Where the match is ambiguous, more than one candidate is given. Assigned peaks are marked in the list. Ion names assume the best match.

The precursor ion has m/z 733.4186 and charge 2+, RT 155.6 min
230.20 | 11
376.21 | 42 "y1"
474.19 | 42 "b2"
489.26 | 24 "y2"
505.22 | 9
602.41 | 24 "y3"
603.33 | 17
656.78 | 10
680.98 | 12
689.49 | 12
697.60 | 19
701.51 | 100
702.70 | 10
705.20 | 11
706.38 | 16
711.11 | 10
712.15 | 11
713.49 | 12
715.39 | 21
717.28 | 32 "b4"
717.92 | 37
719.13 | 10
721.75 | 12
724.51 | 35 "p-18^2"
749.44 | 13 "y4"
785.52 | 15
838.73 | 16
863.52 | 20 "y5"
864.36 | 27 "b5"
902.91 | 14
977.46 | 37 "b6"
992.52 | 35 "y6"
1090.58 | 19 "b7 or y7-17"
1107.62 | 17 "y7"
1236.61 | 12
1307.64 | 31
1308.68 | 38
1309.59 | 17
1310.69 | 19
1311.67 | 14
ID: [TMT6plex]-EDENFILK[TMT6plex]
Probability: 99%
Not ruled out: none in contention
Modified residues: a TMT 6/10/11-plex tag on the N-terminus and a TMT 6/10/11-plex tag on K8; Elemental formula: C61[13C]8H110N12[15N]2O20; Calculated monoisotopic mass: 1464.8230 Da; Precursor error: -0.2 ppm; Matched intensity: 41%; Backbone bonds with an ion: 7 of 7; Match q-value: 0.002; Protein match: Peptidyl-prolyl cis-trans isomerase A (Ppia, P17742); Protein positions: 84-91; Neutral mass: 1464.823 Da; Termini: one end was not made by the enzyme

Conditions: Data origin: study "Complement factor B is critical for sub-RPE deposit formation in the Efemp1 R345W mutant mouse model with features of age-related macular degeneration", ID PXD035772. Organism: Mus musculus. The proteins were cleaved with trypsin. Which instrument and fragmentation? Orbitrap Fusion Lumos and CID. Expect fragment mass errors of up to 0.5 m/z.